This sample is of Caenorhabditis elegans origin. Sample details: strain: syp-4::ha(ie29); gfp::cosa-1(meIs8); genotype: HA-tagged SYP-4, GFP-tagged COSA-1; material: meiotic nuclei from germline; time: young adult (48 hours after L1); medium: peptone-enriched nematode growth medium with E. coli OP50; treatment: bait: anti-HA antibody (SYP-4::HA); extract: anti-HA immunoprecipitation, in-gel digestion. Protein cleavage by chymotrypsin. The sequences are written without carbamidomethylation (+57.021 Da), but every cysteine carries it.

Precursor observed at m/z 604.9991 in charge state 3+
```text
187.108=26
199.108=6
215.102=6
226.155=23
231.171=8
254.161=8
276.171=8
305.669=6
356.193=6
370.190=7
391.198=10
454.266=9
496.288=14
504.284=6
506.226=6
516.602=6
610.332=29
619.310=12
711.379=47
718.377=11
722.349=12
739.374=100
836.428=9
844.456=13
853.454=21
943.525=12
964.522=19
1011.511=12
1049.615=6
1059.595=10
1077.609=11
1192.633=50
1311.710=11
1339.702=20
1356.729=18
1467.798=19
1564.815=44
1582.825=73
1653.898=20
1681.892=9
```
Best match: PRIENEPKLDFKDVL
Conf.: 99%
Mods: none | Chemical formula: C82H133N21O25 | Calculated mass: 1811.9781 Da | Precursor mass error: -1.5 ppm | Share of listed intensity explained: 86% | Protein match: GMP reductase (gmpr-1, O16294) | Location: 2-16 | Protein's organism: Caenorhabditis elegans | Observed mass: 1811.975 Da
Explained peaks:
187.108 → int DV-CO
215.102 → int DV
226.155 → int PK
231.171 → y2
254.161 → b2
276.171 → int FK
305.669 → b5^2+
370.190 → b6^2+
391.198 → int DFK
454.266 → int PKLD
496.288 → b4
504.284 → int KLDF
506.226 → int DFKD
610.332 → b5
711.379 → a6
718.377 → y6-H2O
722.349 → b6-NH3
739.374 → b6
836.428 → b7
964.522 → b8
1049.615 → a9
1059.595 → b9-H2O
1077.609 → b9
1192.633 → b10
1311.710 → a11
1339.702 → b11
1467.798 → b12
1564.815 → b13-H2O
1582.825 → b13
1653.898 → a14
1681.892 → b14